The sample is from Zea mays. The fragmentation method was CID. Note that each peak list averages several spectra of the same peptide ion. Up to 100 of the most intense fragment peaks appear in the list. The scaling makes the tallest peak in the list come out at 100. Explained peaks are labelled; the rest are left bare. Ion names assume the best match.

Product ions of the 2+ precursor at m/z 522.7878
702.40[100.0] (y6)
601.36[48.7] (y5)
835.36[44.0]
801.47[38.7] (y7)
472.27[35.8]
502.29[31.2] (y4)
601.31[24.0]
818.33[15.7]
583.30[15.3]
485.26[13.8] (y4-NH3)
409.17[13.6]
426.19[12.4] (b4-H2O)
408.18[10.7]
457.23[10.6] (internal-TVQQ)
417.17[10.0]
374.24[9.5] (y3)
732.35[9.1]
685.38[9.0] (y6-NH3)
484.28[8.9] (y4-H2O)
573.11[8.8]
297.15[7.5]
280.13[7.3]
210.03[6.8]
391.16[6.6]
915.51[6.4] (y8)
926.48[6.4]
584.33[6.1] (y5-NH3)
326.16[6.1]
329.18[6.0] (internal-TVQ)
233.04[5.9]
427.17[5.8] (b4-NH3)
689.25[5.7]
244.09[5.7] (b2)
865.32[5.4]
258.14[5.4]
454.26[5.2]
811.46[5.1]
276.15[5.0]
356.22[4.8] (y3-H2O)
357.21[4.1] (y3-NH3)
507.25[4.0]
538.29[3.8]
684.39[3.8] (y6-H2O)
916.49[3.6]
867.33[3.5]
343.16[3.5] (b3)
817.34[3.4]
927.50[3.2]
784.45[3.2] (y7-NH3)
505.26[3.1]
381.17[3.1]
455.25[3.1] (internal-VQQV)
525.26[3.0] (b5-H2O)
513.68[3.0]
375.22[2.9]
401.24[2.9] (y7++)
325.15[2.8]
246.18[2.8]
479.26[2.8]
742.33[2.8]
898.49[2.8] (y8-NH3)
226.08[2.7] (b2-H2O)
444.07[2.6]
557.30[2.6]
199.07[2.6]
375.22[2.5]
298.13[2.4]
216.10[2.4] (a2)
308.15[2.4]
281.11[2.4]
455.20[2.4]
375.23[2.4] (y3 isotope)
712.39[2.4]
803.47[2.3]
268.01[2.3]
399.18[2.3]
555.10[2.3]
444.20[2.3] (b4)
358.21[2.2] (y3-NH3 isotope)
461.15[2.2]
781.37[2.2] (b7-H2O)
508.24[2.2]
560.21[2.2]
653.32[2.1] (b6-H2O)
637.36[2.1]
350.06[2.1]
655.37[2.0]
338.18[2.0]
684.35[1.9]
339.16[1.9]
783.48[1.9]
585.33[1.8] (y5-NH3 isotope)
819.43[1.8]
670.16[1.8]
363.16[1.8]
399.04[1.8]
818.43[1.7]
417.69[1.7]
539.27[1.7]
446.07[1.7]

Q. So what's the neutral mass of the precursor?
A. Subtract 1.00728 from the m/z and multiply the result by 2: 1043.561 Da.

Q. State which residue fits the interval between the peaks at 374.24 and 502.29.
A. A residue mass of 128.06, that of glutamine (Q), matches the observed gap of 128.05.

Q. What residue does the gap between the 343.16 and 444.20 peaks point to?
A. The gap amounts to 101.04; the matching residue is threonine (T) at residue mass 101.05.

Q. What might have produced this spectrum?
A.
  ENVTVQQVK	99%

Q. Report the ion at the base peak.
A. The peak at m/z 702.40 is the ion y6, which here means the last 6 residues (TVQQVK), charge 1+.

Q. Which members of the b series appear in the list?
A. b2, b3 and b4.

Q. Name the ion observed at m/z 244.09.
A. For m/z 244.09, the assignment is b2: the first 2 residues (EN), charge 1+.

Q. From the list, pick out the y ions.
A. y3, y4, y5, y6, y7 and y8.